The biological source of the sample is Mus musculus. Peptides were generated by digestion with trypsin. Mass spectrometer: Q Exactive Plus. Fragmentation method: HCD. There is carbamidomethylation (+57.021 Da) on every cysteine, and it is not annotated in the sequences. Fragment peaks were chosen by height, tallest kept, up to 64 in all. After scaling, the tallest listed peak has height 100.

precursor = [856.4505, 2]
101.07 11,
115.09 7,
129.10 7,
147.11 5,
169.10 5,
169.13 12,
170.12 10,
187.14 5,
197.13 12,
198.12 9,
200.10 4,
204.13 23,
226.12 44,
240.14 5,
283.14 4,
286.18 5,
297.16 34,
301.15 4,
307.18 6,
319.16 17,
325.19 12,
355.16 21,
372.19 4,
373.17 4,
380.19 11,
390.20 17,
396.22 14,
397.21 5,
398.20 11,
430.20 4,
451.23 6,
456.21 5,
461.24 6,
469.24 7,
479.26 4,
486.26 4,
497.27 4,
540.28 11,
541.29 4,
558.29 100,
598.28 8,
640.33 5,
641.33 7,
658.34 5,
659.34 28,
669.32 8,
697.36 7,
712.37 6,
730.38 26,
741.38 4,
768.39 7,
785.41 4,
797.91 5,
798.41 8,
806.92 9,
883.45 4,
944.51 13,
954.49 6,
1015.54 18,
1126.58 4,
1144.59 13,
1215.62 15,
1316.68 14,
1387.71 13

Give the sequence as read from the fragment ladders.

At charge 2+, a precursor m/z of 856.4505 gives a neutral mass of 1710.886 Da.

The y series goes from the C-terminus, and its starting value is water plus a proton (19.018):
y1 147.11: +128.09 = K
y2 204.13: +57.02 = G
y3 319.16: +115.03 = D
y4 390.20: +71.04 = A
y5 461.24: +71.04 = A
y6 558.29: +97.05 = P
y7 659.34: +101.05 = T
y8 730.38: +71.04 = A
y(n) 944.51: +214.13 = a gap (could be L/I + T, in either order)
y(n) 1015.54: +71.03 = A
y(n) 1144.59: +129.05 = E
y(n) 1215.62: +71.03 = A
y(n) 1316.68: +101.06 = T
y(n) 1387.71: +71.03 = A
Beyond the last y ion, up to the whole peptide (MH+): 324.18 = residues not identified by this step

The b series is read from the N-terminus and starts from a proton (1.007):
b2 197.13: +196.12 = a gap (could be P + V, in either order)
b3 325.19: +128.06 = Q
b4 396.22: +71.03 = A
b5 497.27: +101.05 = T
b7 697.36: +200.09 = a gap (could be A + E, in either order)
b8 768.39: +71.03 = A

The steps fix [gap 196.12]QATAEA[gap 214.13]ATPAADGK, where a mass stands for residues that they leave open.

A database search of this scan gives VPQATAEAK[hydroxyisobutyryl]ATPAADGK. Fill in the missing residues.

The gap of 196.12 is VP, calculated 196.121.
The gap of 214.13 is K[hydroxyisobutyryl], calculated 214.132.
Total: 1710.879 Da calculated, 1710.886 Da from the precursor.

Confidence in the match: fairly high
Peak annotations:
  147.11 y1
  204.13 y2
  319.16 y3
  390.20 y4
  461.24 y5
  558.29 y6
  659.34 y7
  730.38 y8
  944.51 y9
  1015.54 y10
  1144.59 y11
  1215.62 y12
  1316.68 y13
  1387.71 y14
  806.92 y16++
  197.13 b2
  325.19 b3
  396.22 b4
  497.27 b5
  697.36 b7
  768.39 b8
  129.10 y1-H2O
  301.15 y3-H2O
  372.19 y4-H2O
  373.17 y4-NH3
  540.28 y6-H2O
  641.33 y7-H2O
  712.37 y8-H2O
  1126.58 y11-H2O
  797.91 y16-H2O++
  798.41 y16-NH3++
  307.18 b3-H2O
  479.26 b5-H2O
  169.13 a2
  169.10 internal PA
  198.12 internal PQ-CO
  200.10 internal QA
  226.12 internal PQ
  240.14 internal PAA
  286.18 internal AK[hydroxyisobutyryl]
  297.16 internal PQA
  355.16 internal PAAD
  398.20 internal PQAT
  486.26 internal AEAK[hydroxyisobutyryl]
  598.28 internal PQATAE
  101.07 Q immonium